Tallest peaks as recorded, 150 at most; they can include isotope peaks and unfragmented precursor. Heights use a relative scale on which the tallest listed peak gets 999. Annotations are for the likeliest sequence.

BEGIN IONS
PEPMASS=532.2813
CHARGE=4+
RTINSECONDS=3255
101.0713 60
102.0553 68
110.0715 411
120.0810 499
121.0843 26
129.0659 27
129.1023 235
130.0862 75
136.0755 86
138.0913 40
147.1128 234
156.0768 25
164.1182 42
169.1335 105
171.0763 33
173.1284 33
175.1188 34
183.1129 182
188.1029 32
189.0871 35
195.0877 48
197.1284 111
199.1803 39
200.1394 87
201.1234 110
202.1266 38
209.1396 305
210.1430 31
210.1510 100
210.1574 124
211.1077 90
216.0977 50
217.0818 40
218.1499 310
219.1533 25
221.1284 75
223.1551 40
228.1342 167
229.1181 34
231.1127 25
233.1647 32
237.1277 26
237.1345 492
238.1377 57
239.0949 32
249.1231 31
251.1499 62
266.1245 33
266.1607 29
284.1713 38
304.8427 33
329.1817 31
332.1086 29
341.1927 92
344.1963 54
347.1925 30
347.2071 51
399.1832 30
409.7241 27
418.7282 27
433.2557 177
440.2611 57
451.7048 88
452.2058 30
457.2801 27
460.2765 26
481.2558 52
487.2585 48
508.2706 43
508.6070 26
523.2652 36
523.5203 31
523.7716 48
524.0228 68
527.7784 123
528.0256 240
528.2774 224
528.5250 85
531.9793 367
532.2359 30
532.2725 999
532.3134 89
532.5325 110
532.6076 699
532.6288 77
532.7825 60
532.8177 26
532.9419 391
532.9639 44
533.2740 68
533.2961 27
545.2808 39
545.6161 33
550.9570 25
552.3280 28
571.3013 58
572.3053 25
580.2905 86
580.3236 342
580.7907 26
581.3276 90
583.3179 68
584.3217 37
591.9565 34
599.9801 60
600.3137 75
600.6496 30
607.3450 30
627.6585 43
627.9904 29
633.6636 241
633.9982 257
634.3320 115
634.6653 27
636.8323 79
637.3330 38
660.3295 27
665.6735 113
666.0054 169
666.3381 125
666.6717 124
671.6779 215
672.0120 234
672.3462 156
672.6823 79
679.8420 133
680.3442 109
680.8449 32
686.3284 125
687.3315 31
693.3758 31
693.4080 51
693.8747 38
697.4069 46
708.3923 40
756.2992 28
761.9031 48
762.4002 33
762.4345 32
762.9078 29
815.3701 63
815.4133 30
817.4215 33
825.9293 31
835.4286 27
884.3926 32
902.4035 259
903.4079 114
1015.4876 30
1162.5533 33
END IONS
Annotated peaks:
- y1, 147.11
- y2, 218.15
- y3, 347.19
- y4, 460.28
- y5, 607.35
- y6, 708.39
- y7^2, 418.73
- y8^2, 487.26
- y10^2, 580.29
- y11^2, 636.83
- y12^2, 693.38
- y13^2, 761.90
- y13^3, 508.27
- y14^2, 825.93
- y14^3, 550.96
- y15^3, 599.98
- y16^3, 633.66
- y17^3, 671.68
- b2, 228.13
- b3, 329.18
- y1-18, 129.10
- y1-17, 130.09
- y2-17, 201.12
- y7-18^2, 409.72
- y14-17^2, 817.42
- b2-17, 211.11
- a2, 200.14
- parent-18^4, 527.78
- parent-17^4, 528.03
- Imm-Q, 101.07
- Imm-E, 102.06
- Imm-H, 110.07
- Imm-F, 120.08
- Imm-F isotope, 121.08
- y2-17 isotope, 202.13
- y2 isotope, 219.15
- y13^3 isotope, 508.61
- parent-17^4 isotope, 528.28
- parent-17^4 2nd isotope, 528.53
- y10^2 isotope, 580.79
- y15^3 isotope, 600.31
- y15^3 2nd isotope, 600.65
- y16^3 isotope, 634.00
- y16^3 2nd isotope, 634.33
- y16^3 3rd isotope, 634.67
- y11^2 isotope, 637.33
- y17^3 isotope, 672.01
- y17^3 2nd isotope, 672.35
- y17^3 3rd isotope, 672.68
- y12^2 isotope, 693.87
- y13^2 isotope, 762.40
- y13^2 2nd isotope, 762.91
Putative IDs:
* LNTFQHLIGEHQTFLEAK (99%)
Modified residues: none
Elemental formula: C97H148N26O28
Monoisotopic mass: 2125.0956 Da
Intensity explained: 38%
Bonds covered: 16 of 17
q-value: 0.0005
Neutral mass: 2125.096 Da

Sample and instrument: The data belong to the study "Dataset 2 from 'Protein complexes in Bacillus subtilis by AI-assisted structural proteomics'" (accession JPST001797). This one is from Bacillus subtilis subsp. subtilis str. 168. Sample details: strain: 168; material: cell debris (insoluble fraction); treatment: in-cell crosslinking with DSSO; fraction: SCX 14. The digest was prepared with trypsin. The peptides were measured on Q Exactive HF.